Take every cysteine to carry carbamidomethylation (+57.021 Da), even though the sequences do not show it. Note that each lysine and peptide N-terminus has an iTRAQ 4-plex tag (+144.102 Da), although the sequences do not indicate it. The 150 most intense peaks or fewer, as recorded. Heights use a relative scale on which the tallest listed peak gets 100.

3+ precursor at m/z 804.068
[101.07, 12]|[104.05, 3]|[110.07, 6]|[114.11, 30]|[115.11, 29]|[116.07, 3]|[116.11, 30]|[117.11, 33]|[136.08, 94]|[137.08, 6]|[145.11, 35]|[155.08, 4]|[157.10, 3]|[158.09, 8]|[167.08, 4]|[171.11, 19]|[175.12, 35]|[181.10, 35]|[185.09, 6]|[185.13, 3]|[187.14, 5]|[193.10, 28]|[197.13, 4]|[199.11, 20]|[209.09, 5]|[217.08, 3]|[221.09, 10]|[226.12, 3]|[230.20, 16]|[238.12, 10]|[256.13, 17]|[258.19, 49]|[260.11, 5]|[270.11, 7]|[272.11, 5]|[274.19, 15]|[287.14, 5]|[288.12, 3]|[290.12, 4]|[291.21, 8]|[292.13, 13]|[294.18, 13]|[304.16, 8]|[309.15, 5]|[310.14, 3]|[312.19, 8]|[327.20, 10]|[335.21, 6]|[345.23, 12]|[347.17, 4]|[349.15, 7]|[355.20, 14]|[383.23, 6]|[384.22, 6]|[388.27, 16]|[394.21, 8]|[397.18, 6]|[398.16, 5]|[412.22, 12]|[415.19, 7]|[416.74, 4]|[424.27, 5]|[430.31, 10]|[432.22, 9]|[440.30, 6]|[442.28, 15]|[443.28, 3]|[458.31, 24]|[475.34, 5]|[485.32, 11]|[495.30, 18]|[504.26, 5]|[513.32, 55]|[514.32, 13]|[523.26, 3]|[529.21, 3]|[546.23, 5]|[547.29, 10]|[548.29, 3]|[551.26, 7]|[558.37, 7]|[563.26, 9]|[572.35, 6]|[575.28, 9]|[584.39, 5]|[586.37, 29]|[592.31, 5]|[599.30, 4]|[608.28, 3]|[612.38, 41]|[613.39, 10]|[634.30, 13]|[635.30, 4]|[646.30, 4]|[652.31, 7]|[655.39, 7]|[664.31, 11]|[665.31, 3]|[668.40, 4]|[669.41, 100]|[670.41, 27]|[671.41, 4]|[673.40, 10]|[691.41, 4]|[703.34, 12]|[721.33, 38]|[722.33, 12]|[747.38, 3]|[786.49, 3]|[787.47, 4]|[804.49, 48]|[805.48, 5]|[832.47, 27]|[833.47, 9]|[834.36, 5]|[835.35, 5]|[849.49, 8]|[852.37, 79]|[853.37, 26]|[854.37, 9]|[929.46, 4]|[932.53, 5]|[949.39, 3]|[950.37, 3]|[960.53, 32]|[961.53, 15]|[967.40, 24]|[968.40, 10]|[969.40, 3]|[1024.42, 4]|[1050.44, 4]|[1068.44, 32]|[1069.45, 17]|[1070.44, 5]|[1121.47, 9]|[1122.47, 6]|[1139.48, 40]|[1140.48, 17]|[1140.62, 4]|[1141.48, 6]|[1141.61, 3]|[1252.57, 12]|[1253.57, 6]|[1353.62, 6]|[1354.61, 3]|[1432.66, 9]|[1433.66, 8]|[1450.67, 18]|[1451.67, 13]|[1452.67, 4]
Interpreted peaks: 101.07 imm(Q), 104.05 imm(M), 114.11 reporter, 115.11 reporter, 116.11 reporter, 117.11 reporter, 136.08 imm(Y), 137.08 imm(Y) 13C, 145.11 intact tag, 157.10 VG internal, 158.09 y1-NH3, 167.08 PS-H2O internal, 171.11 AV internal, 175.12 y1, 181.10 PT-H2O internal, 185.09 PS internal, 185.13 LA internal, 193.10 GY-CO internal, 199.11 PT internal, 217.08 TD internal, 221.09 GY internal, 226.12 QP internal, 230.20 a1, 238.12 PSA-H2O internal, 256.13 PSA internal, 258.19 b1, 260.11 MQ internal, 270.11 ATD-H2O internal, 272.11 MGT-H2O internal, 287.14 y2-NH3, 288.12 ATD internal, 290.12 MGT internal, 292.13 YQ internal, 294.18 PTL-H2O internal, 304.16 y2, 312.19 PTL internal, 349.15 GYQ internal, 355.20 PSAV internal, 383.23 PTLA internal, 412.22 PSAVG internal, 415.19 y3-NH3, 424.27 b3-H2O, 432.22 y3, 442.28 b3, 443.28 b3 13C, 485.32 a4, 495.30 b4-H2O, 513.32 b4, 514.32 b4 13C, 546.23 y4-NH3, 563.26 y4, 575.28 PSAVGY internal, 584.39 a5, 599.30 PTLATD internal, 612.38 b5, 613.39 b5 13C, 646.30 y5-H2O, 664.31 y5, 665.31 y5 13C, 669.41 b6, 670.41 b6 13C, 671.41 b6 13C2, 721.33 y6, 722.33 y6 13C, 832.47 b7, 833.47 b7 13C, 834.36 y7-H2O, 835.35 y7-NH3, 852.37 y7, 853.37 y7 13C, 854.37 y7 13C2, 932.53 a8, 949.39 y8-H2O, 950.37 y8-NH3, 960.53 b8, 961.53 b8 13C, 967.40 y8, 968.40 y8 13C, 969.40 y8 13C2, 1050.44 y9-H2O, 1068.44 y9, 1069.45 y9 13C, 1070.44 y9 13C2, 1121.47 y10-H2O, 1122.47 y10-H2O 13C, 1139.48 y10, 1140.48 y10 13C, 1140.62 b10-H2O, 1141.48 y10 13C2, 1141.61 b10-H2O 13C, 1252.57 y11, 1253.57 y11 13C, 1353.62 y12, 1354.61 y12 13C, 1432.66 y13-H2O, 1433.66 y13-H2O 13C, 1450.67 y13, 1451.67 y13 13C, 1452.67 y13 13C2
Proposed sequence: IPSAVGYQPTLATDMGTMQER (confident)
Mods: only the fixed ones
Formula: C100[13C]3H168N27[15N]O34S2
From protein: ATP synthase F(1) complex catalytic subunit beta, mitochondrial (Atp5f1b, P56480)
Position in protein: 325-345
Neutral mass: 2409.182 Da
Stretches of unproven order: P2-S3

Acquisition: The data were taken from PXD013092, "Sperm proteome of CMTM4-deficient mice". The sample under study is from Mus musculus. The protease here was trypsin. The peptides were measured on Q Exactive.